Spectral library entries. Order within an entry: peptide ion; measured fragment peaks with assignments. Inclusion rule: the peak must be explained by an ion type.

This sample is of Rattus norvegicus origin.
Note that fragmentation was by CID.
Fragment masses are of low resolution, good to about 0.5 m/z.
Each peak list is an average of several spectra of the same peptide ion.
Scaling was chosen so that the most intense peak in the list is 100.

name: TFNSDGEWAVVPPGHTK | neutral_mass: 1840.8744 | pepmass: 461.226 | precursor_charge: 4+
Peak m/z;INTENSITY;assignment
450.10;40;b4
453.10;100;y9(2+)
636.30;35;y6
$$$$
Chance of being right: 98%

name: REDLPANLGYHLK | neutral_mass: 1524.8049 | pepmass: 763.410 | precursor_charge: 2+
Peak m/z;INTENSITY;assignment
286.20;4;b2
397.30;5;y3
401.30;59;b3
402.30;9;b3 iso1
514.30;20;b4
515.30;4;b4 iso1
611.50;6;b5
617.40;9;y5
618.40;3;y5 iso1
634.10;100;b11(2+)
676.40;17;y12-H2O(2+)
682.50;11;b6
683.40;3;b6 iso1
690.60;69;b12(2+)
730.50;13;y6
731.60;5;y6 iso1
754.30;71;precursor-H2O(2+)
796.40;9;b7
797.50;3;b7 iso1
844.50;4;y7
909.50;15;b8
910.50;6;b8 iso1
966.40;14;b9
967.50;6;b9 iso1
1012.50;20;y9
1013.50;9;y9 iso1
1112.60;3;b10-NH3
1125.60;48;y10
1126.60;22;y10 iso1
1129.50;53;b10
1130.50;31;b10 iso1
1266.60;11;b11
1267.60;7;b11 iso1
1369.70;3;y12
$$$$
Chance of being right: 99%

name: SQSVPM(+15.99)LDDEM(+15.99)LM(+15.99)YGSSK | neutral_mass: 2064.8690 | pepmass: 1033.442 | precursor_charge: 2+
Peak m/z;INTENSITY;assignment
541.10;4;y5
801.10;13;y7
801.90;5;y7 iso1
832.80;100;y14(2+)
989.40;3;b9
1077.30;5;y9
1078.30;2;y9 iso1
1307.30;5;y11
1420.60;3;y12
1421.50;2;y12 iso1
1664.50;34;y14
1665.50;24;y14 iso1
$$$$
Chance of being right: 99%